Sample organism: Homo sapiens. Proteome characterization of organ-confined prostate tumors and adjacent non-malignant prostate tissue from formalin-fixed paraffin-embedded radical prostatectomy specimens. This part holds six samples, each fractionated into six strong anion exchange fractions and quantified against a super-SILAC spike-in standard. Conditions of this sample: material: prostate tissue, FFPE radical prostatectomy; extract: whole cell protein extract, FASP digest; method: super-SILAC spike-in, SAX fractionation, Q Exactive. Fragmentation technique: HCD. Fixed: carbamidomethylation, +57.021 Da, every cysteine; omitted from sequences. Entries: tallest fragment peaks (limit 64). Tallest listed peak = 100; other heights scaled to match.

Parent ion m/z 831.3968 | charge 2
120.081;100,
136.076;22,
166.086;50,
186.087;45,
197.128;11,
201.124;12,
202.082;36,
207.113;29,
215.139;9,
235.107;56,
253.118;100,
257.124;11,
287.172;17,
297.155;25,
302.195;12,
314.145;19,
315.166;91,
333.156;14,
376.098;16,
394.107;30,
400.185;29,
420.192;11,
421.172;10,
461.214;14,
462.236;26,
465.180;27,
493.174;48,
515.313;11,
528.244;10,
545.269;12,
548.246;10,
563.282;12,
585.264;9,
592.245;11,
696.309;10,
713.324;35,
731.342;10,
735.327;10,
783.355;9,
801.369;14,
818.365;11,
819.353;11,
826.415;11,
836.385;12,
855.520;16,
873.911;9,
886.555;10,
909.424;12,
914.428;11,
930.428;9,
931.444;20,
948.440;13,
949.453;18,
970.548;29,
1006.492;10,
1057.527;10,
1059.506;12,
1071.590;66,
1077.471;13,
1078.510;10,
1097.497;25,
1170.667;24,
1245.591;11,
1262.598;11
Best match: NSLFTGDTLGAGQFSF
Match probability: 99%
Mods: none
Chemical formula: C75H108N18O25
Bonds covered: 13 of 15
Source protein: Sec1 family domain-containing protein 1 (SCFD1, Q8WVM8)
Protein positions: 238-253
Precursor neutral mass: 1660.779 Da
Order not fixed by the main ion series: N1-S2, G6-D7
Ions assigned:
120.081;100 immonium F,
136.076;22 ?,
166.086;50 y1+,
186.087;45 internal-GQ,
197.128;11 internal-TL-H2O,
201.124;12 internal-SL,
202.082;36 b2+,
207.113;29 ?,
215.139;9 internal-TL,
235.107;56 y2-H2O+,
253.118;100 y2+,
257.124;11 internal-AGQ,
287.172;17 a3+,
297.155;25 b3-H2O+,
302.195;12 ?,
314.145;19 internal-GAGQ,
315.166;91 b3+,
333.156;14 internal-GQF,
376.098;16 ?,
394.107;30 ?,
400.185;29 y3+,
420.192;11 ?,
421.172;10 internal-FTGD,
461.214;14 ?,
462.236;26 b4+,
465.180;27 ?,
493.174;48 ?,
515.313;11 ?,
528.244;10 y4+,
545.269;12 b5-H2O+,
548.246;10 ?,
563.282;12 b5+,
585.264;9 y5+,
592.245;11 ?,
696.309;10 ?,
713.324;35 y7+,
731.342;10 ?,
735.327;10 b7+,
783.355;9 ?,
801.369;14 ?,
818.365;11 b8-H2O+,
819.353;11 b8-NH3+,
826.415;11 y8+,
836.385;12 b8+,
855.520;16 ?,
873.911;9 ?,
886.555;10 ?,
909.424;12 ?,
914.428;11 ?,
930.428;9 ?,
931.444;20 b9-H2O+,
948.440;13 ?,
949.453;18 b9+,
970.548;29 ?,
1006.492;10 b10+,
1057.527;10 ?,
1059.506;12 b11-H2O+,
1071.590;66 ?,
1077.471;13 ?,
1078.510;10 ?,
1097.497;25 ?,
1170.667;24 ?,
1245.591;11 ?,
1262.598;11 b13+